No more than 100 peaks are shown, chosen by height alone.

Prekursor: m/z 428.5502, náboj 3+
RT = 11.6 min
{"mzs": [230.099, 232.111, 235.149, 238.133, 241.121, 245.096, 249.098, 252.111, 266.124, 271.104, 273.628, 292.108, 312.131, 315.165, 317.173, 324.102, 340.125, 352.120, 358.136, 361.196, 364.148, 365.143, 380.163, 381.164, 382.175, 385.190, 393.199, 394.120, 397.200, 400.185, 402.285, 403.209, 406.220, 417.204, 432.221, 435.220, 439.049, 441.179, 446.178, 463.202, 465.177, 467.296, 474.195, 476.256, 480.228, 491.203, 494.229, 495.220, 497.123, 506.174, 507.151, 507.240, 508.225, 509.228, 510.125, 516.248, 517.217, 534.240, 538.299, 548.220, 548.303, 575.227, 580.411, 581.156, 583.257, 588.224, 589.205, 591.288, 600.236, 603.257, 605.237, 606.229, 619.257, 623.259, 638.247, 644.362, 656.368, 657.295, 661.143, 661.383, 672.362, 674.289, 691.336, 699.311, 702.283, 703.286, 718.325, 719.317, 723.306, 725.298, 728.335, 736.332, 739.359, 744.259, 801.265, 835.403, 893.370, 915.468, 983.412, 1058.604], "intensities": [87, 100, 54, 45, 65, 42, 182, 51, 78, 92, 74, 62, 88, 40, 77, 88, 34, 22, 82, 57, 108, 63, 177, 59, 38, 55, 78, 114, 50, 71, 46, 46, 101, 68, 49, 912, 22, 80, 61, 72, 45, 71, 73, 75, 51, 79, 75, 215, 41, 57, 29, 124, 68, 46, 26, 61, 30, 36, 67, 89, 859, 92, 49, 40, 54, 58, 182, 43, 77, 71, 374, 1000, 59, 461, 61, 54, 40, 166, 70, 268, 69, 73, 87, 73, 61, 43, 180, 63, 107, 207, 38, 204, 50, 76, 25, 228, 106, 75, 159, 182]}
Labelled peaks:
m/z 238.133: a2
m/z 249.098: b2-NH3
m/z 252.111: int HN
m/z 266.124: b2
m/z 312.131: b5(2+)
m/z 315.165: int INS
m/z 358.136: int NQD
m/z 380.163: b3
m/z 381.164: b3 M+1
m/z 417.204: y4-H2O
m/z 435.220: y4
m/z 480.228: a4
m/z 491.203: b4-NH3
m/z 508.225: b4
m/z 509.228: b4 M+1
m/z 548.303: y5
m/z 605.237: b5-H2O
m/z 606.229: b5-NH3
m/z 623.259: b5
m/z 644.362: y6-NH3
m/z 661.383: y6
m/z 718.325: b6-H2O
m/z 719.317: b6-NH3
m/z 736.332: b6
Peptide candidates:
1. QHNQDLINSSK (very strong, 99%)
Modified residues: none; Theoretical neutral mass: 1282.6266 Da; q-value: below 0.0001; Precursor neutral mass: 1282.629 Da; Order not shown by the fragments: Q1-H2, N8-K11

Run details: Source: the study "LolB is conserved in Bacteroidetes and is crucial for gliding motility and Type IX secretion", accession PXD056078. The origin of the sample is Flavobacterium johnsoniae. Enzyme used for proteolysis: trypsin. Spectrometer: timsTOF Pro.